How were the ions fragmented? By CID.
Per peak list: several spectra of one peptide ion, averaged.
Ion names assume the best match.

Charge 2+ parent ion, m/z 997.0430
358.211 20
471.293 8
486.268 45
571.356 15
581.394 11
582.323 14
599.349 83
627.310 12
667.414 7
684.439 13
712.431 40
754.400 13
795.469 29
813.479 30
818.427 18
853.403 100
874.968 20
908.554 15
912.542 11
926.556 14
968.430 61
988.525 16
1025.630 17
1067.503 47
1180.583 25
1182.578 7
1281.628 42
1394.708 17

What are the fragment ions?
[(627.310, "y5"), (853.403, "y7"), (968.430, "y8"), (1067.503, "y9"), (1180.583, "y10"), (1281.628, "y11"), (1394.708, "y12"), (754.400, "y13^2"), (818.427, "y14^2"), (874.968, "y15^2"), (358.211, "b3"), (486.268, "b4"), (599.349, "b5"), (712.431, "b6"), (813.479, "b7"), (926.556, "b8"), (1025.630, "b9"), (582.323, "b5-NH3"), (795.469, "b7-H2O"), (908.554, "b8-H2O"), (571.356, "a5"), (684.439, "a6"), (988.525, "p-NH3^2")]

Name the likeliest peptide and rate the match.
#1 MILQLITLVDPEHEVSR, very strong